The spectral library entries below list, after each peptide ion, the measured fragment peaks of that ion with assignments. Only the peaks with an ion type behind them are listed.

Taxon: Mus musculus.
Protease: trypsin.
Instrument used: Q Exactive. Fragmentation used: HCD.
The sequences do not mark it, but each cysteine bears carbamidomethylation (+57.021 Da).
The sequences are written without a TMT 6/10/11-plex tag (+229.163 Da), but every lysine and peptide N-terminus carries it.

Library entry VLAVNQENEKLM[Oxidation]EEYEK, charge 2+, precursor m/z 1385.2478
230.1704 (100) cleaved tag
301.2440 (26) a_1
329.2389 (35) b_1
376.2761 (25) y_1
414.3275 (3) a_2
442.3232 (39) b_2
485.3662 (4) a_3
505.3181 (9) y_2
513.3599 (36) b_3
584.4360 (2) a_4
612.4292 (15) b_4
668.3838 (11) y_3
726.4705 (7) b_5
797.4234 (2) y_4
854.5251 (2) b_6
926.4670 (2) y_5
955.5789 (2) a_7
983.5691 (2) b_7
1009.5037 (6) y_6-CH4SO
1097.6085 (2) b_8
1353.2559 (23) precursor-CH4SO++
1479.8423 (2) y_8-CH4SO
1583.9113 (3) b_10
Reliability: 0.99